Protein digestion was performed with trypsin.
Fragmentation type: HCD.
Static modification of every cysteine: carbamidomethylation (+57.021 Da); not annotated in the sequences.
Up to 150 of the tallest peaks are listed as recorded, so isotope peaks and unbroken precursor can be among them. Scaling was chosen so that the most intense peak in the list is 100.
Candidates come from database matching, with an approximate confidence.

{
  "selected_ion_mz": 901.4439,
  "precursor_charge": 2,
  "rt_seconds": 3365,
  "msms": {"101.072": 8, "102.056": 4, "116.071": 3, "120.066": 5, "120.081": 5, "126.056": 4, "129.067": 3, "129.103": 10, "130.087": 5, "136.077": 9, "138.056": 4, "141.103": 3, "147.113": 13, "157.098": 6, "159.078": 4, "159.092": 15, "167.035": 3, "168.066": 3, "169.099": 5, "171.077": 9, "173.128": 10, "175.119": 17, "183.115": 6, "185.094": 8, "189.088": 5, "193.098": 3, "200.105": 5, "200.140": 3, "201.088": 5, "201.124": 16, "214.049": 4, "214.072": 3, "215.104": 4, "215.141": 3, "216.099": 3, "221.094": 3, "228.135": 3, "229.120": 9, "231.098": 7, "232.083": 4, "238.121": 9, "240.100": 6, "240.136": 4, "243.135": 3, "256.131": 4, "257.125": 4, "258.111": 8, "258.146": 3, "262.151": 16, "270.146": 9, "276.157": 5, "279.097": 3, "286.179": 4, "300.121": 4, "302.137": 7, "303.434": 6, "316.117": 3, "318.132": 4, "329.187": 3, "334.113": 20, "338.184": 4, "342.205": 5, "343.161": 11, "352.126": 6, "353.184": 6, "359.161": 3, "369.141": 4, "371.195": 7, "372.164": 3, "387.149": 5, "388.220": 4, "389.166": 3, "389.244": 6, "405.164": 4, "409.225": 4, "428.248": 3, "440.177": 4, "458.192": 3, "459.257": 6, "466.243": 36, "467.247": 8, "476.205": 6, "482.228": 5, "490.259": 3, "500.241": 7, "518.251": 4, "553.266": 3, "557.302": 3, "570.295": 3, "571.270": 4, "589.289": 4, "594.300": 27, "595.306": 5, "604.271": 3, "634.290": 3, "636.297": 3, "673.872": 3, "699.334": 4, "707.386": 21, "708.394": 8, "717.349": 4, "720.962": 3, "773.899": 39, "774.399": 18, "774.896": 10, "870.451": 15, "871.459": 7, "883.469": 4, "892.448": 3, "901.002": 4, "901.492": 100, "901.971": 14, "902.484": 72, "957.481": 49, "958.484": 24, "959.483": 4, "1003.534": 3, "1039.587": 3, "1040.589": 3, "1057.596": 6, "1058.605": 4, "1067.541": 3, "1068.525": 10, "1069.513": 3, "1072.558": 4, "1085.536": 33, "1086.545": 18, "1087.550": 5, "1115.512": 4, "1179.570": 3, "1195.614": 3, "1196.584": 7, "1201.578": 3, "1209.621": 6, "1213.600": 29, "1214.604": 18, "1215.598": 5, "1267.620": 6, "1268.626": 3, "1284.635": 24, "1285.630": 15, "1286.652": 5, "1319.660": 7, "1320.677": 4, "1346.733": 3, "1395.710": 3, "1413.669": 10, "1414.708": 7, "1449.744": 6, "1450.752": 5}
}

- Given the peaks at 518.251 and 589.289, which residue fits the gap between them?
  The step is 71.038; alanine (A) has residue mass 71.037 and matches it.

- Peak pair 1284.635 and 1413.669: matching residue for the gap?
  Observed 129.034, residue mass 129.043, matched to glutamate (E).

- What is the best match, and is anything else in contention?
  LSSTEAQQSYLQGFSR
Confidence in the match: 0.99
Next best: none

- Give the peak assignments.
  175.119 y1, 262.151 y2, 409.225 y3, 466.243 y4, 594.300 y5, 707.386 y6, 870.451 y7, 957.481 y8, 1085.536 y9, 1213.600 y10, 1284.635 y11, 1413.669 y12, 201.124 b2, 518.251 b5, 589.289 b6, 717.349 b7, 1067.541 y9-H2O, 1068.525 y9-NH3, 1196.584 y10-NH3, 1267.620 y11-NH3, 183.115 b2-H2O, 270.146 b3-H2O, 371.195 b4-H2O, 500.241 b5-H2O, 571.270 b6-H2O, 699.334 b7-H2O, 173.128 a2, 892.448 precursor-H2O 2+, 171.077 internal ST-H2O, 189.088 internal ST, 200.105 internal AQ, 201.088 internal EA, 216.099 internal QS, 231.098 internal TE, 257.125 internal QQ, 300.121 internal STE-H2O, 302.137 internal TEA, 318.132 internal STE, 389.166 internal STEA, 405.164 internal SSTE, 101.072 Q immonium, 102.056 E immonium, 120.081 F immonium, 136.077 Y immonium, 467.247 y4 isotope, 595.306 y5 isotope, 708.394 y6 isotope, 871.459 y7 isotope, 958.484 y8 isotope, 959.483 y8 2nd isotope, 1086.545 y9 isotope, 1087.550 y9 2nd isotope, 1214.604 y10 isotope, 1215.598 y10 2nd isotope, 1268.626 y11-NH3 isotope, 1285.630 y11 isotope

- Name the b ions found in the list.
  b2, b5, b6 and b7.

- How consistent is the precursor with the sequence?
  That is an error of +5.0 ppm, since the calculated m/z is 901.4394.

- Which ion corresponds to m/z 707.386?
  That's y6 at m/z 707.386, in other words the last 6 residues (LQGFSR), charge 1+.

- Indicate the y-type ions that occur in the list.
  y1, y2, y3, y4, y5, y6, y7, y8, y9, y10, y11 and y12.